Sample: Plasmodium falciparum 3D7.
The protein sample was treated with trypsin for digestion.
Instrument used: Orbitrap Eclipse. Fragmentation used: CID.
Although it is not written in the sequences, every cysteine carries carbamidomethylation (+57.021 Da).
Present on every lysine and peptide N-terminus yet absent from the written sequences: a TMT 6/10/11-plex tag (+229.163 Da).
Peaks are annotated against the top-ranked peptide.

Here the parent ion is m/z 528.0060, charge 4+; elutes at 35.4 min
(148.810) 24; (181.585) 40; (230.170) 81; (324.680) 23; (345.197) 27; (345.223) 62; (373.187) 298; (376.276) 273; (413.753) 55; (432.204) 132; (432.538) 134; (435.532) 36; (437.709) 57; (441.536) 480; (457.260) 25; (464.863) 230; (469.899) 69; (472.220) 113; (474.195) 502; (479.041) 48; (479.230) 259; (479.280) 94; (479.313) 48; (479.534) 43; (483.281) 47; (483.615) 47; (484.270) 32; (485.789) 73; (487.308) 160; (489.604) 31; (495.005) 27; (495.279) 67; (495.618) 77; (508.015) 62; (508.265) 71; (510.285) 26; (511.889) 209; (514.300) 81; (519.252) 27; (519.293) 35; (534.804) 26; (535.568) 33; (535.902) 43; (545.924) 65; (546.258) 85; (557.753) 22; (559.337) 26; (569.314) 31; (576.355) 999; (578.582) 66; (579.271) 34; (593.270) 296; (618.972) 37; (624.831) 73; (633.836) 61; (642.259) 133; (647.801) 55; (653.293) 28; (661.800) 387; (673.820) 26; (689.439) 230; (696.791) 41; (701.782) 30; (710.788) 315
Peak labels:
y1 +K 376.276
y3 +AE 576.355
y4 +L 689.439
y4^2 345.223
y5^2 +H 413.753
y8^2 +NGA 534.804
b1 +D 345.197
b4^2 +RED 373.187
b5^2 +E 437.709
b9^2 642.259
b10^2 +H 710.788
b10^3 474.195
b11^3 +L 511.889
b12^3 +A 535.568
b13^3 +E 578.582
y2-18 487.308
y9-98^2 569.314
y10-98^2 633.836
y10-18^2 673.820
b2-17 484.270
b6-98^2 472.220
b8-98^2 557.753
b9-98^2 593.270
b10-98^2 661.800
b10-18^2 701.782
intact tag 230.170
b12^3 M+1 535.902
What it could be:
* DREDES(+79.97)NGAHLAEK (99%)
Bonds covered: 9 of 13; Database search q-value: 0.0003; Protein: COPI associated protein (PF3D7_1409400, Q8IM01); Order not fixed by the main ion series: R2-D4, N7-A9